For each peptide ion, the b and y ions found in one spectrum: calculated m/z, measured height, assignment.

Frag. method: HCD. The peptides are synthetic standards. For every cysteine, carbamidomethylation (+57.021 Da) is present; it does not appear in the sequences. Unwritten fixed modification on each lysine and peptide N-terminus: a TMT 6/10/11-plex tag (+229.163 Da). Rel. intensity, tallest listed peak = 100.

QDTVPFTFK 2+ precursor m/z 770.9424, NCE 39
<peaks>
358.229 Th / 24 <b1>
376.276 Th / 32 <y1>
473.256 Th / 70 <b2>
523.344 Th / 22 <y2>
574.303 Th / 74 <b3>
624.392 Th / 23 <y3>
673.372 Th / 58 <b4>
771.460 Th / 9 <y4>
868.513 Th / 100 <y5>
917.493 Th / 5 <b6>
967.581 Th / 7 <y6>
1018.541 Th / 3 <b7>
1068.629 Th / 8 <y7>
1165.609 Th / 2 <b8>
1183.656 Th / 6 <y8>
</peaks>

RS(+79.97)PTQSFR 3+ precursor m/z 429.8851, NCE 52
<peaks>
175.119 Th / 100 <y1>
193.639 Th / 99 <b1(2+)>
277.138 Th / 4 <b2(2+)>
322.187 Th / 18 <y2>
386.271 Th / 4 <b1>
409.219 Th / 27 <y3>
537.278 Th / 14 <y4>
638.326 Th / 9 <y5>
735.378 Th / 6 <y6>
</peaks>

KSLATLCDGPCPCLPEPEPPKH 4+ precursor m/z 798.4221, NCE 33
<peaks>
156.077 Th / 11 <y1>
305.697 Th / 9 <y3(2+)>
337.734 Th / 1 <b2(2+)>
354.224 Th / 100 <y4(2+)>
394.276 Th / 3 <b3(2+)>
429.794 Th / 7 <b4(2+)>
467.271 Th / 27 <y6(2+)>
480.318 Th / 15 <b5(2+)>
513.335 Th / 7 <y2>
536.860 Th / 23 <b6(2+)>
580.319 Th / 9 <y8(2+)>
587.428 Th / 4 <b1>
610.387 Th / 14 <y3>
616.875 Th / 16 <b7(2+)>
636.861 Th / 2 <y9(2+)>
674.389 Th / 46 <b8(2+)>
702.900 Th / 64 <b9(2+)>
707.440 Th / 75 <y4>
751.426 Th / 5 <b10(2+)>
765.403 Th / 3 <y11(2+)>
831.441 Th / 36 <b11(2+)>
836.483 Th / 3 <y5>
858.581 Th / 3 <b4>
933.536 Th / 27 <y6>
959.629 Th / 3 <b5>
959.983 Th / 6 <b13(2+)>
1016.525 Th / 2 <b14(2+)>
1062.578 Th / 2 <y7>
1072.713 Th / 4 <b6>
1159.631 Th / 22 <y8>
1232.744 Th / 2 <b7>
1272.715 Th / 1 <y9>
1347.771 Th / 5 <b8>
1404.792 Th / 2 <b9>
</peaks>

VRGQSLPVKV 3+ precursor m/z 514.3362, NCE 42
<peaks>
118.086 Th / 3 <y1>
243.174 Th / 7 <b2(2+)>
271.684 Th / 8 <b3(2+)>
329.239 Th / 7 <b1>
335.714 Th / 8 <b4(2+)>
336.236 Th / 12 <y4(2+)>
379.230 Th / 58 <b5(2+)>
435.772 Th / 35 <b6(2+)>
475.344 Th / 82 <y2>
484.298 Th / 27 <b7(2+)>
485.340 Th / 10 <b2>
533.832 Th / 14 <b8(2+)>
542.361 Th / 18 <b3>
574.413 Th / 35 <y3>
606.885 Th / 5 <y9(2+)>
670.420 Th / 5 <b4>
671.465 Th / 100 <y4>
757.452 Th / 17 <b5>
784.549 Th / 4 <y5>
870.536 Th / 24 <b6>
1066.657 Th / 9 <b8>
</peaks>

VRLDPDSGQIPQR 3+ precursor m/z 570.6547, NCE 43
<peaks>
175.119 Th / 16 <y1>
200.619 Th / 1 <y3(2+)>
243.174 Th / 23 <b2(2+)>
299.716 Th / 3 <b3(2+)>
303.178 Th / 2 <y2>
329.239 Th / 5 <b1>
357.229 Th / 100 <b4(2+)>
400.230 Th / 19 <y3>
463.269 Th / 8 <b6(2+)>
485.340 Th / 3 <b2>
506.785 Th / 1 <b7(2+)>
513.314 Th / 4 <y4>
535.296 Th / 3 <b8(2+)>
599.325 Th / 7 <b9(2+)>
698.394 Th / 3 <y6>
713.451 Th / 4 <b4>
768.423 Th / 2 <b12(2+)>
785.426 Th / 14 <y7>
900.453 Th / 2 <y8>
997.506 Th / 12 <y9>
1197.642 Th / 1 <b9>
</peaks>